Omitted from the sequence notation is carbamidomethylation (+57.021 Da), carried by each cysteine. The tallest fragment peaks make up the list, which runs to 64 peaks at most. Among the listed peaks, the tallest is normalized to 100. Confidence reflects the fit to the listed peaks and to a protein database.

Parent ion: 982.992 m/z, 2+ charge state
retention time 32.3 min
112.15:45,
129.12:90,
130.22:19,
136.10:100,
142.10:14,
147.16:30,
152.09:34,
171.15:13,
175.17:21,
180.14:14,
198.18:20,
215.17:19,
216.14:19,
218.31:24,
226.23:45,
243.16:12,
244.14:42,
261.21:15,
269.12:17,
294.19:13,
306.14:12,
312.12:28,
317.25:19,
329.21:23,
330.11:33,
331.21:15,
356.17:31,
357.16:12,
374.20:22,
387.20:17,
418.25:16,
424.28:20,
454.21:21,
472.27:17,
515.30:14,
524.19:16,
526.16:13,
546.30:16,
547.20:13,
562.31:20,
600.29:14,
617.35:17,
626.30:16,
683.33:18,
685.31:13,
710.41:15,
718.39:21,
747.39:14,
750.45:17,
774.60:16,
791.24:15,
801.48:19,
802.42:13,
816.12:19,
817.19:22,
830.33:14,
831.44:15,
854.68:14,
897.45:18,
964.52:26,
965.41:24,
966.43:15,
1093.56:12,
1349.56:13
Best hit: [Acetyl]-VDKSQETTHFGFQTVAK
Reliability: 0.80
Not ruled out: VDK[Acetyl]SQETTHFGFQTVAK (0.15)
Protein: Ubiquinone/menaquinone biosynthesis C-methyltransferase UbiE (ubiE, P0A888)
Position in protein: 2-18
Observed mass: 1963.969 Da
Peaks accounted for for the leading candidate: {"147.16": "y1", "218.31": "y2", "317.25": "y3", "418.25": "y4", "546.30": "y5", "750.45": "y7", "897.45": "y8", "683.33": "y12 2+", "747.39": "y13 2+", "791.24": "y14 2+", "142.10": "b1", "472.27": "b4", "600.29": "b5", "830.33": "b7", "774.60": "b13 2+", "129.12": "y1-H2O", "454.21": "b4-H2O"}

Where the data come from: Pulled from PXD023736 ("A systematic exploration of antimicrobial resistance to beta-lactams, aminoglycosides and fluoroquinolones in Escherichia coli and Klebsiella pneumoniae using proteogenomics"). This sample is of Escherichia coli origin. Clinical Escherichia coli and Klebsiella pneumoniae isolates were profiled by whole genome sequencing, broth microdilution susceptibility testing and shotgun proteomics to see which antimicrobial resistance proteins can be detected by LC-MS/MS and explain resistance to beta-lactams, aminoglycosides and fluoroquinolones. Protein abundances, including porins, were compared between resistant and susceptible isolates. Conditions of this sample: material: cell pellet; medium: Mueller-Hinton II broth; time: overnight culture. Proteolysis was carried out with trypsin. The instrument was Orbitrap Fusion Lumos, and the fragmentation method was HCD. Expect fragment mass errors of up to 0.5 m/z.